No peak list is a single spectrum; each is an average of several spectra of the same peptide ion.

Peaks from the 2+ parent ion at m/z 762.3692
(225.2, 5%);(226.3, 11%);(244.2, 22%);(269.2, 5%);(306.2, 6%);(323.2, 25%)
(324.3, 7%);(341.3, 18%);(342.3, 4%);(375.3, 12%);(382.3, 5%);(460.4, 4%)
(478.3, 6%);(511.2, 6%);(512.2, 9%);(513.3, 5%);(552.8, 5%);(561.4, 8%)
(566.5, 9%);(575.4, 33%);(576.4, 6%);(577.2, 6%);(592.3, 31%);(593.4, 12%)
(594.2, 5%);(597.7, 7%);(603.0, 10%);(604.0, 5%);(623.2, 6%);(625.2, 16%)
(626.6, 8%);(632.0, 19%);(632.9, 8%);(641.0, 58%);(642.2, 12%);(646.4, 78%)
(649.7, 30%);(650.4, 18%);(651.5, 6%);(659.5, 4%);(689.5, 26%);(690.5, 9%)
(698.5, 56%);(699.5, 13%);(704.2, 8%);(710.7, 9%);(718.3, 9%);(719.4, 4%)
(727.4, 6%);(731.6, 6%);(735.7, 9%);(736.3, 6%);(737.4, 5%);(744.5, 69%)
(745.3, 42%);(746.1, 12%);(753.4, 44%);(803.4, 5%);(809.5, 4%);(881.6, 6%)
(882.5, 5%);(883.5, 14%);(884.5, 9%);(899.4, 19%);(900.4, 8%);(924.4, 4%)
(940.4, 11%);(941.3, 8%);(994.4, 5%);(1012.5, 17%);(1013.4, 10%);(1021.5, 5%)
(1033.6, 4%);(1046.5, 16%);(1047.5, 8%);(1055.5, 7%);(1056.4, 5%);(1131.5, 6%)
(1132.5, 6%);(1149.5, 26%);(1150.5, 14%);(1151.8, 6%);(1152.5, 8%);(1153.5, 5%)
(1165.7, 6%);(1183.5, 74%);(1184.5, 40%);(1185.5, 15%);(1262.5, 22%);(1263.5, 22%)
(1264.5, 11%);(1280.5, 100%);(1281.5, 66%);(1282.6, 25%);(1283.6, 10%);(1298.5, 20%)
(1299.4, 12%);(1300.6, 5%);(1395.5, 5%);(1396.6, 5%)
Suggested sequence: KPDHYEEIHMPK
ID confidence: 99%
Formula: C68H102N18O20S
Backbone bonds with an ion: 9 of 11
Protein match: Cytochrome bo(3) ubiquinol oxidase subunit 1 (cyoB, P0ABI8)
Protein positions: 576-587
Protein's organism: Escherichia coli
Matched peaks:
- y2, 244.2
- y3, 375.3
- y4, 512.2
- y5, 625.2
- y7, 883.5
- y8, 1046.5
- y9, 1183.5
- y9²⁺, 592.3
- y10, 1298.5
- y10²⁺, 649.7
- y11, 1395.5
- y11²⁺, 698.5
- b4, 478.3
- b7, 899.4
- b8, 1012.5
- b9, 1149.5
- b9²⁺, 575.4
- b10, 1280.5
- y6-H2O, 736.3
- b3-H2O, 323.2
- b5-H2O, 623.2
- b8-H2O, 994.4
- b9-H2O, 1131.5
- b10-H2O, 1262.5
- b10-NH3, 1263.5
- b10²⁺ or y10-H2O²⁺, 641.0
- b11²⁺ or y11-H2O²⁺, 689.5
- p-H2O²⁺, 753.4
- y7 M+1, 884.5
- b7 M+1, 900.4
- b8 M+1, 1013.4
- y8 M+1, 1047.5
- b9 M+1, 1150.5
- y9 M+1, 1184.5
- b10-NH3 M+1, 1264.5
- b10 M+1, 1281.5
- y10 M+1, 1299.4
- y11 M+1, 1396.6

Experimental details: The sample was obtained from Escherichia coli. Fragmentation used: CID. The fragment scans are low resolution (about ±0.5 m/z).